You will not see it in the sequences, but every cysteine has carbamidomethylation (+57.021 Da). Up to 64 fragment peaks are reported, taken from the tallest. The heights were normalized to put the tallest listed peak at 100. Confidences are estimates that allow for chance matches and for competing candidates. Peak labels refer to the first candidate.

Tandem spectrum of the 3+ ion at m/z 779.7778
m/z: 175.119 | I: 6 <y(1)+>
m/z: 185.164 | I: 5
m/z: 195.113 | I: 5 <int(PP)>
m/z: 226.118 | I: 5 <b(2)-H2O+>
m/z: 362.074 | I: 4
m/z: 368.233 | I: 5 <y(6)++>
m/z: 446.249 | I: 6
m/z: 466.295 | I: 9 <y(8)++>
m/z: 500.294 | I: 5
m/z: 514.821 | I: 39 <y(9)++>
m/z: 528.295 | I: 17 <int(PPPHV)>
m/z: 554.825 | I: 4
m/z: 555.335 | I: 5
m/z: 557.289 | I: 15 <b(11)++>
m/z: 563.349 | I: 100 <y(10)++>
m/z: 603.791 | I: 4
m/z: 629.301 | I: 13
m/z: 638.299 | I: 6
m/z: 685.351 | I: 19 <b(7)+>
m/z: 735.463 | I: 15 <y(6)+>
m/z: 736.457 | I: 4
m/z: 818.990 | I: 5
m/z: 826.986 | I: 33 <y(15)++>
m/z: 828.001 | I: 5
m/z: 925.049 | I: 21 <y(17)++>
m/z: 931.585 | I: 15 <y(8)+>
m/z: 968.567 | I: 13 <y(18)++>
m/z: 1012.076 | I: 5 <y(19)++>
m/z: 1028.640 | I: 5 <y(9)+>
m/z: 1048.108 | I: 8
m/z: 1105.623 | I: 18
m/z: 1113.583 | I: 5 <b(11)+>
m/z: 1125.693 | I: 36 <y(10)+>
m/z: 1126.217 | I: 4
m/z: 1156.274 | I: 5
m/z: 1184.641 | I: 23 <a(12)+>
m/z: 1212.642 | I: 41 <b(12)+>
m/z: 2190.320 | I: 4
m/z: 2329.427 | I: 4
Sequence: KDASSPVPPPHVPPPVPPLRPR [90%]
Calculated mass: 2336.3117 Da | Matched intensity: 80% | Neutral mass: 2336.312 Da | Residues the ladder does not order: K1-A3, P6-V7, P8-H11, P15-V16, P17-P21

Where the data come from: The sample originates from Homo sapiens. Conditions of this sample: material: saphenous vein tissue; clinical group: normal saphenous vein; extract: 0.5 M NaCl extract. MS/MS fragmentation: HCD.